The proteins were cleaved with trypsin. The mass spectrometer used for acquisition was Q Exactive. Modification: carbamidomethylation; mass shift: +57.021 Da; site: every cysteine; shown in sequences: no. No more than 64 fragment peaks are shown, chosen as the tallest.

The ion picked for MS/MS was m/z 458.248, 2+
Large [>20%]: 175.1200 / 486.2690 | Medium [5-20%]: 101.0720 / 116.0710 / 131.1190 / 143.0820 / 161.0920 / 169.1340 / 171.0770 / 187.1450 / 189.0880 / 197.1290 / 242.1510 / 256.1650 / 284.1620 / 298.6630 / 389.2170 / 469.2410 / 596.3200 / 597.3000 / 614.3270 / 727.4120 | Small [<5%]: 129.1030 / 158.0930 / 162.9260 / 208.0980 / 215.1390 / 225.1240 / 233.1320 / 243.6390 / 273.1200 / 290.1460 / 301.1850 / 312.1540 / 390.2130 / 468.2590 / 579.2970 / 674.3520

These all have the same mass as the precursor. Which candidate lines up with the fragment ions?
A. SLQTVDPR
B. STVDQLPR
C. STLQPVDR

Candidate C, STLQPVDR.

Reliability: almost certain, 99%
Annotation: 101.07 imm(Q), 158.09 y1-NH3, 161.09 a2, 169.13 int(PV-CO), 171.08 b2-H2O, 175.12 y1, 187.15 int(TL-CO), 189.09 b2, 197.13 int(PV), 215.14 int(TL), 242.15 int(LQ), 243.64 y4²⁺, 273.12 y2-NH3, 284.16 b3-H2O, 290.15 y2, 298.66 y5-H2O²⁺, 312.15 int(PVD), 389.22 y3, 468.26 y4-H2O, 469.24 y4-NH3, 486.27 y4, 596.32 y5-H2O, 597.30 y5-NH3, 614.33 y5, 727.41 y6